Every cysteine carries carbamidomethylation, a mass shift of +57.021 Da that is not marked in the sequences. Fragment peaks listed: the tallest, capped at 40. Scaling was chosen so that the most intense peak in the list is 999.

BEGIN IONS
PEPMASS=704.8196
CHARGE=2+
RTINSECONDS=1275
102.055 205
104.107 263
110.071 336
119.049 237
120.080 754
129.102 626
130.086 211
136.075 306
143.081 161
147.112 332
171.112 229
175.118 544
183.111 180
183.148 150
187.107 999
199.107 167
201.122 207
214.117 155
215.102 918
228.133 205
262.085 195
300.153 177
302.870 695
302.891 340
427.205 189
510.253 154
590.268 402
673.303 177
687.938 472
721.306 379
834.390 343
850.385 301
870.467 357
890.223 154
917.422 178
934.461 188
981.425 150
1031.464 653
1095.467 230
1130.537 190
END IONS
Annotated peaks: y1 at 175.118; y3 at 427.205; y4 at 590.268; y5 at 721.306; y6 at 834.390; y7 at 981.425; y8 at 1095.467; b2 at 215.102; y7-CH4SO at 917.422; y8-CH4SO at 1031.464; y9-CH4SO at 1130.537; a2 at 187.107; imm H at 110.071; imm Y at 136.075
Suggested sequence: DVVNM(+15.99)LMYHDR 0.99
PTMs: oxidation on M5
Molecular formula: C59H93N17O19S2
Precursor mass error: -2.0 ppm
Share of listed intensity explained: 44%
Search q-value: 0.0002
Species: Mus musculus
Residues the ladder does not order: D1-V2, H9-D10

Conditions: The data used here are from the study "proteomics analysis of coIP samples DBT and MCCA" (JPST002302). Species: Mus musculus. Recorded for this sample: genotype: wild type; treatment: anti-DBT antibody pull-down. Protease for the digest: trypsin. Precursors were fragmented using HCD; instrument: Q Exactive.